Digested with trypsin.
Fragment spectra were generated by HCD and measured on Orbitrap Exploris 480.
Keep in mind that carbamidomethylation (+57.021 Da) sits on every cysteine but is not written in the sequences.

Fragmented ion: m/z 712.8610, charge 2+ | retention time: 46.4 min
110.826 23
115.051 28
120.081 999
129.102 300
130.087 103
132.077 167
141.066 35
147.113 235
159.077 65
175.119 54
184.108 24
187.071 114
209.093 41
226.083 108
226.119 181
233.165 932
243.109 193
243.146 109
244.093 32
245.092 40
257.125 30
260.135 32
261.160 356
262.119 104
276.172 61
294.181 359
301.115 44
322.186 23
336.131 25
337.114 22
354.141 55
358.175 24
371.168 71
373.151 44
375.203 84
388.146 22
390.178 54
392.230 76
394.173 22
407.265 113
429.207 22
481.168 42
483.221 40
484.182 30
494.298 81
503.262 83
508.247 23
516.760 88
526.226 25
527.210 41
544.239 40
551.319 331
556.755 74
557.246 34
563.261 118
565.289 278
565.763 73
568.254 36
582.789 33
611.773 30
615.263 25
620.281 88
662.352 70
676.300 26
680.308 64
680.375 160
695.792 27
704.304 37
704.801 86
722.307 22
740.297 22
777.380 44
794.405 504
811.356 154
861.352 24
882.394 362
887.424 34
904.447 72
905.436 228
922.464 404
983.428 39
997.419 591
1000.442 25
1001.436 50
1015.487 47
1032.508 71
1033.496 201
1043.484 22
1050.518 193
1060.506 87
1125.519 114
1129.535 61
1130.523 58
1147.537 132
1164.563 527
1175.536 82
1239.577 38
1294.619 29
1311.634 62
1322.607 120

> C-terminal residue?
Lysine, i.e. K.

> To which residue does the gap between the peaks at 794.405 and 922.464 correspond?
Difference 128.059, in line with glutamine (Q) (residue mass 128.059).

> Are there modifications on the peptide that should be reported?
No.

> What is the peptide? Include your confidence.
LFNQQNEGSIFK
Estimated probability: 0.99

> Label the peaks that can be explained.
ion	m/z
Imm-F	120.081
y1-H2O	129.102
y1-NH3	130.087
y1	147.113
internal EG-CO	159.077
internal EG	187.071
internal NE-H2O	226.083
a2	233.165
internal NQ	243.109
internal NE	244.093
internal QQ	257.125
b2	261.160
internal FN	262.119
y2-H2O	276.172
y2	294.181
internal NEG	301.115
b3-NH3	358.175
internal NQQ	371.168
b3	375.203
internal NEGS	388.146
internal FNQ	390.178
y3	407.265
y4	494.298
b4	503.262
y9-H2O 2+	516.760
y5	551.319
y10 2+	582.789
y6-H2O	662.352
y7-NH3	777.380
y7	794.405
y8-H2O	904.447
y8-NH3	905.436
y8	922.464
b9-H2O	1000.442
b9-NH3	1001.436
y9-H2O	1032.508
y9-NH3	1033.496
y9	1050.518
y10-NH3	1147.537
y10	1164.563
y11-NH3	1294.619
y11	1311.634

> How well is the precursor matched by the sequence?
Calculated m/z: 712.8621; error: -1.5 ppm.

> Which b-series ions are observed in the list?
b2, b3 and b4.